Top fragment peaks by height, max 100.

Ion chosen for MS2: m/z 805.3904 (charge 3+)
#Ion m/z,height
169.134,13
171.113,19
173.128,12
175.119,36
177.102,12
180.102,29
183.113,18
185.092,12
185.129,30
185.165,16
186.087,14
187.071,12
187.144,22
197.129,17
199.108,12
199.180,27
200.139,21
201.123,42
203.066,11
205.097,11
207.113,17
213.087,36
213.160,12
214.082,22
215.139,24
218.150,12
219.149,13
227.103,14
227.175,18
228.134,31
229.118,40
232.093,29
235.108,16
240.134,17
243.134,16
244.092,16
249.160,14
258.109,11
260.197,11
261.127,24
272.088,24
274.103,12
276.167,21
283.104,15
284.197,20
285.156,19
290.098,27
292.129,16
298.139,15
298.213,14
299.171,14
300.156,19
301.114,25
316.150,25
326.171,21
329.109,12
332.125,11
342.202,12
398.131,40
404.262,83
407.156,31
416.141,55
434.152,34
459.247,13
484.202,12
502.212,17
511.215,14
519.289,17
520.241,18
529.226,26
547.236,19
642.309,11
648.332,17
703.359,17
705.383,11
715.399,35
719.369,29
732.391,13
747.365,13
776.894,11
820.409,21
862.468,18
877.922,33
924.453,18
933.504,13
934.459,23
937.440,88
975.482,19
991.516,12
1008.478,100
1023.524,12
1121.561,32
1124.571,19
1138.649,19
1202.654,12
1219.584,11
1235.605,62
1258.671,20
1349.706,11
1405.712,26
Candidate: SGSSDLLDSFGINLAMSAEDTRK (99%)
Molecular formula: C100H164N28O39S
Monoisotopic mass: 2413.1431 Da
Bond coverage: 15 of 22
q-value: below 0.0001
Measured neutral mass: 2413.149 Da
Order taken from the database: S1-S3, S4-D5, G11-I12, M16-S17, T21-K23
Assigned peaks:
ion	m/z
y_3	404.262
y_4	519.289
y_5	648.332
y_6	719.369
y_8	937.440
y_9	1008.478
y_10	1121.561
y_11	1235.605
y_13	1405.712
y_13++	703.359
y_14++	776.894
y_15++	820.409
y_16++	877.922
y_17++	934.459
b_3	232.093
b_5	434.152
b_6	547.236
b_3-H2O	214.082
b_4-H2O	301.114
b_5-H2O	416.141
b_6-H2O	529.226
b_7-H2O	642.309
internal-SSD-H2O	272.088
internal-GIN	285.156
internal-SSD	290.098
internal-SFG	292.129
internal-SDL-H2O	298.139
internal-NLA	299.171
internal-SDL	316.150
internal-DLL	342.202
internal-DSFG	407.156

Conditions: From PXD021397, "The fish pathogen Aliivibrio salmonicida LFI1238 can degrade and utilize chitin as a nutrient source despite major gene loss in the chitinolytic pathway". Organism: Aliivibrio salmonicida LFI1238. Sample conditions: strain: LFI1238; medium: minimal medium with 1% beta-chitin as sole carbon source; time: mid-exponential phase. For digestion, trypsin was used. MS instrument: Q Exactive | fragmentation: HCD.